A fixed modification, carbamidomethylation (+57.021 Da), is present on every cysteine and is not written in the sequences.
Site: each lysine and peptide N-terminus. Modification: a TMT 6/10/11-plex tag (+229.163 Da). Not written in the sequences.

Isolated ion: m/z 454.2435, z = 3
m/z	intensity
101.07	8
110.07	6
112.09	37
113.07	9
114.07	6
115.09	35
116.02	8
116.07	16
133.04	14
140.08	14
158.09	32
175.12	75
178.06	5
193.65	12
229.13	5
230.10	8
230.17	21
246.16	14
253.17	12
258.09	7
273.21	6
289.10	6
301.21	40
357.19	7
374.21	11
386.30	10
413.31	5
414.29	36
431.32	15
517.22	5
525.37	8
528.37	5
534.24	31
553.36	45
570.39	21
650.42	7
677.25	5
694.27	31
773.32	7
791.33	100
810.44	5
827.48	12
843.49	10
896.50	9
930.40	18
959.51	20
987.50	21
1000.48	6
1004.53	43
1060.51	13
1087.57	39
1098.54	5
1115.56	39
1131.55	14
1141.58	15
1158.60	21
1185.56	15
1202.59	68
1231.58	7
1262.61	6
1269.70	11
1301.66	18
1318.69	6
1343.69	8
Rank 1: AIRPCCQAR
Match confidence: confident
Elemental formula: C52[13C]4H98N19[15N]O15S2
Calculated mass: 1359.7066 Da
Mass error: +1.5 ppm
Share of listed intensity explained: 64%
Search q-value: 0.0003
Organism: Nematostella vectensis
Observed mass: 1359.709 Da
Peak identities:
101.07 → immonium Q
112.09 → immonium R-NH3
133.04 → immonium C(cam)
158.09 → y1-NH3
175.12 → y1
229.13 → y2-NH3
230.10 → int. PC-CO
230.17 → tag ion
246.16 → y2
258.09 → int. PC
273.21 → a1
289.10 → int. CQ
301.21 → b1
357.19 → y3-NH3
374.21 → y3
386.30 → a2
414.29 → b2
517.22 → y4-NH3
534.24 → y4
553.36 → b3-NH3
570.39 → b3
650.42 → b4-NH3
677.25 → y5-NH3
694.27 → y5
791.33 → y6
810.44 → b5-NH3
827.48 → b5
930.40 → y7-NH3
959.51 → a6
987.50 → b6
1060.51 → y8
1087.57 → a7
1098.54 → b7-NH3
1115.56 → b7

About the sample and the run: Sample species: Nematostella vectensis. Sample details: material: decellularized mesoglea (extracellular matrix). For digestion, trypsin was used. Mass spectrometer: Q Exactive.